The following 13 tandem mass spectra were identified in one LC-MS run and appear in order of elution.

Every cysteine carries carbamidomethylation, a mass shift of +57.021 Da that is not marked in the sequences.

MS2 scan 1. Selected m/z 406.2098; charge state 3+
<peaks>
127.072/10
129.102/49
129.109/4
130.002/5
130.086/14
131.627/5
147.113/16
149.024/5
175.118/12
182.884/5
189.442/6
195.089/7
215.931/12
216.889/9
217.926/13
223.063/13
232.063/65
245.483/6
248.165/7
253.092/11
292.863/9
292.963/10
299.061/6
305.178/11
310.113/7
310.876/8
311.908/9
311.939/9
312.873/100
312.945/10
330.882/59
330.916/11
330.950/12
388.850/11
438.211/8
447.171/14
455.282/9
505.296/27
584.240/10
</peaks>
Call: KGHDHHSLGTK
Confidence: 0.90
Elemental formula: C51H81N19O16
Mass error: -2.7 ppm
Observed mass: 1215.608 Da
Annotation: y1-H2O = 129.102 | y1-NH3 = 130.086 | y1 = 147.113 | y2 = 248.165 | y3 = 305.178 | b4 = 438.211 | y5 = 505.296

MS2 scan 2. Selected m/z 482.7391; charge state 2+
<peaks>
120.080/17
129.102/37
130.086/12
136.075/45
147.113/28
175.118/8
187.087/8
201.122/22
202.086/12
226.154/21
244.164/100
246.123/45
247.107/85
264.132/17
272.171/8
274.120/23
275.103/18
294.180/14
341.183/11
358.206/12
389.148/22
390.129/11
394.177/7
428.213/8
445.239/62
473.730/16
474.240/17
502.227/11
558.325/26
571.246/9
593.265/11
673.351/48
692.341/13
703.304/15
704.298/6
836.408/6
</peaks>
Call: QYDISNPK
Confidence: 0.99
Elemental formula: C42H65N11O15
Mass error: -2.6 ppm
Organism: Rattus norvegicus
Observed mass: 963.464 Da
Annotation: y1-H2O = 129.102 | y1-NH3 = 130.086 | immonium Y = 136.075 | y1 = 147.113 | internal IS = 201.122 | y2-H2O = 226.154 | y2 = 244.164 | a2 = 264.132 | b2-H2O = 274.120 | b2-NH3 = 275.103 | y3-NH3 = 341.183 | y3 = 358.206 | b3-H2O = 389.148 | b3-NH3 = 390.129 | y4-NH3 = 428.213 | y4 = 445.239 | prec-H2O++ = 473.730 | b4-H2O = 502.227 | y5 = 558.325 | y6 = 673.351 | b6-H2O = 703.304 | b6-NH3 = 704.298 | y7 = 836.408

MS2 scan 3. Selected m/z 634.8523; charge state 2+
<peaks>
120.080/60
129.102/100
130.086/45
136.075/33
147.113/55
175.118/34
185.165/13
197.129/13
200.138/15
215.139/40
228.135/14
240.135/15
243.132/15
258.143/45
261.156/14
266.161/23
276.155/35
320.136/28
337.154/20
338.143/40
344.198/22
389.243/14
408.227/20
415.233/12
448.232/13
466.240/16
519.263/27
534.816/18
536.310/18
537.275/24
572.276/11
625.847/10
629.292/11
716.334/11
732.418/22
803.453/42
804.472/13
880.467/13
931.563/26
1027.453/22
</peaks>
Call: EAHKAPVFIEK
Confidence: 0.99
Elemental formula: C59H93N15O16
Mass error: -1.9 ppm
Organism: Rattus norvegicus
Observed mass: 1267.690 Da
Annotation: immonium F = 120.080 | y1-H2O = 129.102 | y1-NH3 = 130.086 | y1 = 147.113 | internal PV = 197.129 | internal KA = 200.138 | internal IE-CO = 215.139 | internal IE = 243.132 | y2-H2O = 258.143 | internal HK = 266.161 | y2 = 276.155 | b3-H2O = 320.136 | b3 = 338.143 | internal PVF = 344.198 | y3 = 389.243 | internal APVF = 415.233 | b4-H2O = 448.232 | b4 = 466.240 | b5-H2O = 519.263 | y9++ = 534.816 | y4 = 536.310 | b5 = 537.275 | prec-H2O++ = 625.847 | y6 = 732.418 | y7 = 803.453 | b8 = 880.467 | y8 = 931.563

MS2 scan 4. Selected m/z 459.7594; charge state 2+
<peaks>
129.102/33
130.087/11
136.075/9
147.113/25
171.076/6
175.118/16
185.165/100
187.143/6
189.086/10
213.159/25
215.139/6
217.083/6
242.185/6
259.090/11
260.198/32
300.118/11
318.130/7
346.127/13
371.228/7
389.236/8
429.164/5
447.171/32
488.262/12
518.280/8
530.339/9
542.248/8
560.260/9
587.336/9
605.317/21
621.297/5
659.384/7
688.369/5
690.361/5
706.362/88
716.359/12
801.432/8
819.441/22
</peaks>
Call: VLTSEEIK
Confidence: 0.99
Elemental formula: C40H71N9O15
Mass error: -3.0 ppm
Organism: Rattus norvegicus
Observed mass: 917.504 Da
Annotation: y1-H2O = 129.102 | y1-NH3 = 130.087 | y1 = 147.113 | internal TS-H2O = 171.076 | a2 = 185.165 | internal LT-CO = 187.143 | internal TS = 189.086 | b2 = 213.159 | internal LT = 215.139 | internal SE = 217.083 | y2-H2O = 242.185 | internal EE = 259.090 | y2 = 260.198 | internal TSE-H2O = 300.118 | internal TSE = 318.130 | y3-H2O = 371.228 | y3 = 389.236 | internal TSEE = 447.171 | y4 = 518.280 | y5 = 605.317 | y6 = 706.362 | y7-H2O = 801.432 | y7 = 819.441
Likely interfering peptide: RMSLVEEGAVKR (3+, m/z 458.92): y1 = 175.118 | b4 = 488.262 | y5 = 530.339 | b5 = 587.336 | y6 = 659.384

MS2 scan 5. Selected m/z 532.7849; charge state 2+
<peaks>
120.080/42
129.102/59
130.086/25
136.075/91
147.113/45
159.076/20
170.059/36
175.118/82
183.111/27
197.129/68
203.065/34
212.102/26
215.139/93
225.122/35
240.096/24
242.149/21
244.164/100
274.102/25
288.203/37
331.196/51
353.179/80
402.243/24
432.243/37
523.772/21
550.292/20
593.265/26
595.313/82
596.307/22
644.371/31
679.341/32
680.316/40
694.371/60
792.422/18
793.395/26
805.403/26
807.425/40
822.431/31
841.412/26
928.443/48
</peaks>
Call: ELQVYTSPK
Confidence: 0.99
Elemental formula: C48H77N11O16
Mass error: +0.3 ppm
Organism: Rattus norvegicus
Observed mass: 1063.555 Da
Annotation: y1-H2O = 129.102 | y1-NH3 = 130.086 | immonium Y = 136.075 | y1 = 147.113 | a2 = 215.139 | b2-H2O = 225.122 | internal LQ = 242.149 | y2 = 244.164 | y3 = 331.196 | b3-H2O = 353.179 | y4 = 432.243 | prec-H2O++ = 523.772 | y5 = 595.313 | y6 = 694.371 | y7-NH3 = 805.403 | y7 = 822.431

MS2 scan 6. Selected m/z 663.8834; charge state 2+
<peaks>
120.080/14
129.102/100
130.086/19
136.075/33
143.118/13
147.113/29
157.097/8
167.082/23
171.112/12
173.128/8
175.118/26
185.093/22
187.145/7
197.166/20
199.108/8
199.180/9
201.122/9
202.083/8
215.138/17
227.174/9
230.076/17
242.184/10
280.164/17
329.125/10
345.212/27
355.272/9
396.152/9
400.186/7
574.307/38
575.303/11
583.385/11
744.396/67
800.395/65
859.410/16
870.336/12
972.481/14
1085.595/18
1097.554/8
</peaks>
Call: KLLLDPSNTPTK
Confidence: 0.99
Elemental formula: C59H103N15O19
Mass error: -2.4 ppm
Observed mass: 1325.752 Da
Annotation: y1-H2O = 129.102 | y1-NH3 = 130.086 | y1 = 147.113 | b2 = 242.184 | y3 = 345.212 | b3 = 355.272 | b5 = 583.385 | y7 = 744.396 | y8 = 859.410 | y9 = 972.481 | y10 = 1085.595

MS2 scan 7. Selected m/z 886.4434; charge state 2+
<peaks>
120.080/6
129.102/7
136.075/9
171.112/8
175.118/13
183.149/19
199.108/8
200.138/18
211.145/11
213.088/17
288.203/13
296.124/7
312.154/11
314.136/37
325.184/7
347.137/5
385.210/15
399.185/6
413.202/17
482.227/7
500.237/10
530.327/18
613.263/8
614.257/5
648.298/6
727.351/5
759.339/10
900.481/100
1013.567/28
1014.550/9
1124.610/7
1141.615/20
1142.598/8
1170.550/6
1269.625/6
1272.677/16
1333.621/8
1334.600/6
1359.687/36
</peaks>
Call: TPDVSMQLPSADLELR
Confidence: 0.99
Elemental formula: C75H126N20O27S
Mass error: -5.6 ppm
Organism: Rattus norvegicus
Observed mass: 1770.872 Da
Annotation: a2 = 171.112 | y1 = 175.118 | internal LP-CO = 183.149 | b2 = 199.108 | internal LP = 211.145 | internal PD = 213.088 | y2 = 288.203 | b3-H2O = 296.124 | internal PDV = 312.154 | b3 = 314.136 | internal SMQ = 347.137 | a4 = 385.210 | internal PDVS = 399.185 | b4 = 413.202 | b5-H2O = 482.227 | b5 = 500.237 | y4 = 530.327 | b6-H2O = 613.263 | b7 = 759.339 | y8 = 900.481 | y9 = 1013.567 | y10-NH3 = 1124.610 | y10 = 1141.615 | y11 = 1272.677 | y12 = 1359.687

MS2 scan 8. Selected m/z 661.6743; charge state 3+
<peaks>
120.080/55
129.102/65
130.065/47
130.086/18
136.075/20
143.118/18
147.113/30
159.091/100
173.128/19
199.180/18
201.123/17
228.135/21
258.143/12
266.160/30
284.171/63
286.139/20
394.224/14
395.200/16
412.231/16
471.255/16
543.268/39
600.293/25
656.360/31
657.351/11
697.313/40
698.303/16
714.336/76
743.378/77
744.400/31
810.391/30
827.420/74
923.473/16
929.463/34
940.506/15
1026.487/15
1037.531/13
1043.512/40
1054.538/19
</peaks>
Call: KNDIENILNWSIMQHK
Confidence: 0.99
Elemental formula: C87H139N25O26S
Mass error: -1.7 ppm
Organism: Rattus norvegicus
Observed mass: 1982.001 Da
Annotation: y1-H2O = 129.102 | y1-NH3 = 130.086 | y1 = 147.113 | immonium W = 159.091 | internal SI-CO = 173.128 | internal SI = 201.123 | internal NI = 228.135 | y2-H2O = 266.160 | y2 = 284.171 | y3-NH3 = 395.200 | y3 = 412.231 | b4 = 471.255 | y4 = 543.268 | b5 = 600.293 | y5 = 656.360 | b6-NH3 = 697.313 | b6 = 714.336 | y6 = 743.378 | b7-NH3 = 810.391 | b7 = 827.420 | b8-NH3 = 923.473 | y7 = 929.463 | b8 = 940.506 | y8-NH3 = 1026.487 | b9-NH3 = 1037.531 | y8 = 1043.512 | b9 = 1054.538

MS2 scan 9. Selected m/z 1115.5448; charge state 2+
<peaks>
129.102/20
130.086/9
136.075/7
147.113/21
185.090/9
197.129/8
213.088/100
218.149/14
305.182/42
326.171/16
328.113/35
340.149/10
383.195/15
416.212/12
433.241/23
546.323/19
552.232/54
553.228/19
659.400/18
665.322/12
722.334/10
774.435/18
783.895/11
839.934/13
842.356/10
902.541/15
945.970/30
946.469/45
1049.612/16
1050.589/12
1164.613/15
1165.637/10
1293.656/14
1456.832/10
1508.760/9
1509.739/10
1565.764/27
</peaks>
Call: [-17.0265]-QIDPDLGSQEDFKDLLQSAK
Confidence: 0.99
Elemental formula: C97H152N24O36
Mass error: -2.3 ppm
Organism: Rattus norvegicus
Observed mass: 2229.075 Da
Annotation: y1-H2O = 129.102 | y1-NH3 = 130.086 | y1 = 147.113 | internal DP-CO = 185.090 | a2 = 197.129 | internal DP = 213.088 | y2 = 218.149 | y3 = 305.182 | internal IDP = 326.171 | internal DPD = 328.113 | b3 = 340.149 | internal PDLG = 383.195 | y4-NH3 = 416.212 | y4 = 433.241 | y5 = 546.323 | b5 = 552.232 | y6 = 659.400 | b6 = 665.322 | b7 = 722.334 | y7 = 774.435 | y15++ = 839.934 | y8 = 902.541 | y17++ = 945.970 | y17++ isotope = 946.469 | y9 = 1049.612 | y10 = 1164.613 | y11 = 1293.656 | y13 = 1508.760 | y14 = 1565.764

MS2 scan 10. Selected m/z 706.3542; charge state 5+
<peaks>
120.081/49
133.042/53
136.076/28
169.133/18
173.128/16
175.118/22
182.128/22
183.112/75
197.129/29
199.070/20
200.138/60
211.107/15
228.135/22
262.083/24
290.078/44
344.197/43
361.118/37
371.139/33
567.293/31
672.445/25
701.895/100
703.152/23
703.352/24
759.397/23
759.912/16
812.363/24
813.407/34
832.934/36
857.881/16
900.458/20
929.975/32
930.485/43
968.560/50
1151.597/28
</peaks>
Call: QVCEALEFLHSQNIGHFDIRPENIIYQTR
Confidence: 0.90
Elemental formula: C156H239N45O47S
Mass error: -2.0 ppm
Organism: Rattus norvegicus
Observed mass: 3526.735 Da
Annotation: immonium F = 120.081 | immonium C(cam) = 133.042 | immonium Y = 136.076 | y1 = 175.118 | a2 = 200.138 | b2-NH3 = 211.107 | b2 = 228.135 | internal CE-CO = 262.083 | internal CE = 290.078 | internal CEA = 361.118 | b3-NH3 = 371.139 | y4 = 567.293 | y11++ = 701.895 | y12++ = 759.397 | b7-H2O = 812.363 | y20+++ = 813.407 | y13++ = 832.934 | y15++ = 929.975 | y15++ isotope = 930.485

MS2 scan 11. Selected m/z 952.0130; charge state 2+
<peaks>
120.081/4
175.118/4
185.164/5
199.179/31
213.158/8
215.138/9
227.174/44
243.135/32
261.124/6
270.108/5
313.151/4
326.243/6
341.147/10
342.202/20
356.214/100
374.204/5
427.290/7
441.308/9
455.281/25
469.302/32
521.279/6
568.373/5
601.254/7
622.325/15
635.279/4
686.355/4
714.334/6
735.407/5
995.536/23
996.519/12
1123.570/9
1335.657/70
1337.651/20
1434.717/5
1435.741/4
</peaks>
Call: IIELVPDGAPYITCITK
Confidence: 0.99
Elemental formula: C87H143N19O26S
Mass error: -3.0 ppm
Observed mass: 1902.011 Da
Annotation: internal LV-CO = 185.164 | a2 = 199.179 | internal LV = 213.158 | internal IT = 215.138 | b2 = 227.174 | internal IE = 243.135 | internal PY = 261.124 | internal PDG = 270.108 | internal PDGA = 341.147 | internal ELV = 342.202 | b3 = 356.214 | internal PYI = 374.204 | a4 = 441.308 | b4 = 469.302 | y4 = 521.279 | b5 = 568.373 | y5 = 622.325 | y6 = 735.407 | y8 = 995.536 | y10 = 1123.570 | y12 = 1335.657 | y13 = 1434.717

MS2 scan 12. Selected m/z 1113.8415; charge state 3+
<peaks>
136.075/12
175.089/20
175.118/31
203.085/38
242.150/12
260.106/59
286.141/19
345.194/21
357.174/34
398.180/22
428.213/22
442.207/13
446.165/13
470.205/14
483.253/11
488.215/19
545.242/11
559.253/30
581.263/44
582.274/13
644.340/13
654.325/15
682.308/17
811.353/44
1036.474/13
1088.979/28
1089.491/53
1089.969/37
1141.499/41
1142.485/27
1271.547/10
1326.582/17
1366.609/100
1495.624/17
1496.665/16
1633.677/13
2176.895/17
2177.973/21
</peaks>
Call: MAGLDAIQTYVPWNFHEPQPGQYDFSGDR
Confidence: 0.90
Elemental formula: C151H211N39O46S
Mass error: -1.9 ppm
Organism: Rattus norvegicus
Observed mass: 3338.503 Da
Annotation: immonium Y = 136.075 | a2 = 175.089 | y1 = 175.118 | b2 = 203.085 | internal IQ = 242.150 | b3 = 260.106 | internal GLD = 286.141 | internal AGLD = 357.174 | internal PWN = 398.180 | internal DAIQ = 428.213 | b5-H2O = 470.205 | b5 = 488.215 | b6 = 559.253 | y5 = 581.263 | b7-H2O = 654.325 | internal PWNFH = 682.308 | internal PWNFHE = 811.353 | y18++ = 1088.979 | y18++ isotope = 1089.491 | y10 = 1141.499 | y12 = 1366.609 | y13 = 1495.624

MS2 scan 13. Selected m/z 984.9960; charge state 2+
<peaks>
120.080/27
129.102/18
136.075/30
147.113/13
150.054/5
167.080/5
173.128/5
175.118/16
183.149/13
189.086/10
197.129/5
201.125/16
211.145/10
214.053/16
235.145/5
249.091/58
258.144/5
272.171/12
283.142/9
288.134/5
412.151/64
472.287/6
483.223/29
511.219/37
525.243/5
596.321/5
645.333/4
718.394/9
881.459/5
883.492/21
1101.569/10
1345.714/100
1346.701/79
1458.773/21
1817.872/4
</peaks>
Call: TM[+15.9949]YVLPFSMGPLGSPLSR
Confidence: 0.90
Elemental formula: C89H141N21O25S2
Mass error: -3.8 ppm
Observed mass: 1967.977 Da
Annotation: immonium F = 120.080 | immonium Y = 136.075 | internal LS-CO = 173.128 | y1 = 175.118 | internal LP-CO = 183.149 | internal LS = 201.125 | internal LP = 211.145 | b2 = 249.091 | internal LGS = 258.144 | b3 = 412.151 | y4 = 472.287 | a4 = 483.223 | b4 = 511.219 | y9 = 883.492 | y11 = 1101.569 | y14 = 1458.773

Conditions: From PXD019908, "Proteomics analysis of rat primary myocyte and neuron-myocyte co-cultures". The sample material stems from Rattus norvegicus. Cell lysates run briefly into SDS-PAGE, in-gel reduction, alkylation and trypsin digestion; nanoLC on 50 cm C18 column with 2 h gradient, Q Exactive label-free DDA. Protein digestion was performed with trypsin. Instrument: Q Exactive.